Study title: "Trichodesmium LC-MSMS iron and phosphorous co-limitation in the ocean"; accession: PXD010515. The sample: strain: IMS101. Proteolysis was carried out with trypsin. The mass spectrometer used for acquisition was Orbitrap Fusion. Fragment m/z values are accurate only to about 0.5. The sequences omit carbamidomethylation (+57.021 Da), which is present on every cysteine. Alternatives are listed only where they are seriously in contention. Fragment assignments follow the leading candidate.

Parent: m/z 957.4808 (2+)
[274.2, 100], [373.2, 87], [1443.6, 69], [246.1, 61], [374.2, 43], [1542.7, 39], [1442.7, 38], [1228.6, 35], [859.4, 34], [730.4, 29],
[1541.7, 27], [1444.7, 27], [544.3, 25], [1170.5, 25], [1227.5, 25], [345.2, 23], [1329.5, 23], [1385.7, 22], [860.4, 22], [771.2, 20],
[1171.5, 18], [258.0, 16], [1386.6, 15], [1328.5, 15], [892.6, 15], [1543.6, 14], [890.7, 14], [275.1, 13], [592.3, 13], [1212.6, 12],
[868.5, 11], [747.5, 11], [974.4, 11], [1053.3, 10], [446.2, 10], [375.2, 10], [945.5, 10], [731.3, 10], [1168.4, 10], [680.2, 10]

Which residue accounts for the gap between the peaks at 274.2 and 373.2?
The step is 99.0; valine (V) has residue mass 99.1 and matches it.

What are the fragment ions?
374.2: y4
544.3: y6
730.4: y7
859.4: y8
974.4: y9
1170.5: y11
1227.5: y12
1328.5: y13
1385.7: y14
1442.7: y15
1541.7: y16
274.2: b2
373.2: b3
868.5: y18-18^2
345.2: a3
246.1: a2 or y2
375.2: y4 M+1
731.3: y7 M+1
860.4: y8 M+1
1171.5: y11 M+1
1386.6: y14 M+1

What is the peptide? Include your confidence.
{"CLVVGGTGPVDEWGIAGAR": "secure"}

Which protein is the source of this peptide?
Phycobilisome protein (Tery_0983, Q117G1), residues 94 to 112.

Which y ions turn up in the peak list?
y4, y6, y7, y8, y9, y11, y12, y13, y14, y15 and y16.